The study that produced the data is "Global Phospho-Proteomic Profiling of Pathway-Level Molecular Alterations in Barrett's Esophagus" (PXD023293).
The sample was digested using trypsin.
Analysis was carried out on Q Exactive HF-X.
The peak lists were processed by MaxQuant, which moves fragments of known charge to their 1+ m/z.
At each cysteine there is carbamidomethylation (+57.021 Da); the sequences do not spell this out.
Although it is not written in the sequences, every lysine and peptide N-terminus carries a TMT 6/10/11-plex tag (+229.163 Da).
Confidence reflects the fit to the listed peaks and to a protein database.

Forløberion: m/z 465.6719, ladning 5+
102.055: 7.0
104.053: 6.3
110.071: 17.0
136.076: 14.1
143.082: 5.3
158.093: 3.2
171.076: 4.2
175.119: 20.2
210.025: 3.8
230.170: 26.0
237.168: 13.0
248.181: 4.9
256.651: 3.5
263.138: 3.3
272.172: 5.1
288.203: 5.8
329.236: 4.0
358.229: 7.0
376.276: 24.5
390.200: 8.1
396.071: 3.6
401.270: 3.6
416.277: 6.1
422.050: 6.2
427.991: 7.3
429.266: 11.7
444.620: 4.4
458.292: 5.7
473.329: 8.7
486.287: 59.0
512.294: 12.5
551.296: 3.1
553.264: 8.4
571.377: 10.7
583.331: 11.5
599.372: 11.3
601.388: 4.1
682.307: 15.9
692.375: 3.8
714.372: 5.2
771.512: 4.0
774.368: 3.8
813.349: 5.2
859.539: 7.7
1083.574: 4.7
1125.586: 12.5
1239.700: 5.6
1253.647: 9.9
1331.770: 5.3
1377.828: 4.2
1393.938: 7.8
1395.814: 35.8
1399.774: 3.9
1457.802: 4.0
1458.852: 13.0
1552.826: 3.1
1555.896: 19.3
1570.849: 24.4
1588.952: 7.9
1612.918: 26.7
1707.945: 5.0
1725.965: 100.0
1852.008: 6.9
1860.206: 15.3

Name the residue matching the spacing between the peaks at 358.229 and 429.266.
Gap of 71.037 observed, consistent with residue mass 71.037 for alanine (A).

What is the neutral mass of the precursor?
Evaluating 5 × (m/z − 1.00728) gives 2323.323 Da.

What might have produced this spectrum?
GAAGLP(+15.99)GPKGDRGDAGPK, 0.85; else something unlisted, 0.15

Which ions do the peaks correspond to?
143.082 -> int(AA), 171.076 -> int(P(+15.99)G), 230.170 -> tag ion, 237.168 -> y2++, 358.229 -> b2, 376.276 -> y1, 401.270 -> a3, 429.266 -> b3, 458.292 -> a4, 473.329 -> y2, 486.287 -> b4, 551.296 -> y9++, 571.377 -> a5, 599.372 -> b5, 601.388 -> y4, 1083.574 -> y9-H2O, 1458.852 -> y10, 1555.896 -> y11, 1612.918 -> y12, 1707.945 -> y13-H2O, 1725.965 -> y13, 1852.008 -> b16

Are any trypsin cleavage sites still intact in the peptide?
Uncut after K9 and R12; total 2.

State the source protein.
Collagen alpha-1(I) chain (COL1A1, P02452), residues 734 to 751.